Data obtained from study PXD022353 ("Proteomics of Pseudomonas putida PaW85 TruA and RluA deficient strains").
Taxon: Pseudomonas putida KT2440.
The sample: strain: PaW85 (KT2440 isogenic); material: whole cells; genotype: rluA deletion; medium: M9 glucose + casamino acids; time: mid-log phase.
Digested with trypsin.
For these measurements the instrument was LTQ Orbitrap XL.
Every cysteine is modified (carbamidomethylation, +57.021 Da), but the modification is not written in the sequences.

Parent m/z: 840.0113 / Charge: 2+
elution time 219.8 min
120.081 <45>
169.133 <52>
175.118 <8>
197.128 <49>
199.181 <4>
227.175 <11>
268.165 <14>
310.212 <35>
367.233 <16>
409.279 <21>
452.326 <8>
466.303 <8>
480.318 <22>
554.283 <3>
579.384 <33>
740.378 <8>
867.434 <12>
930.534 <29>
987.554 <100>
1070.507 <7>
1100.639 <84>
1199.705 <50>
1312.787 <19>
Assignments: 175.118 [y1], 930.534 [y9], 987.554 [y10], 1100.639 [y11], 1199.705 [y12], 1312.787 [y13], 268.165 [b3], 367.233 [b4], 480.318 [b5], 579.384 [b6], 169.133 [int(PV-CO)], 197.128 [int(PV)], 199.181 [int(LL-CO)], 227.175 [int(LL)], 310.212 [int(LPV)], 409.279 [int(PVLV)]
Possible identities:
1. GLPVLVIGGGSNLLLTR (0.90)
Mods: none; Precursor error: -3.6 ppm; Cleavages seen: 7 of 16; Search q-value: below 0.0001; Precursor neutral mass: 1678.008 Da; Order not fixed by the main ion series: G1-P3, G9-T16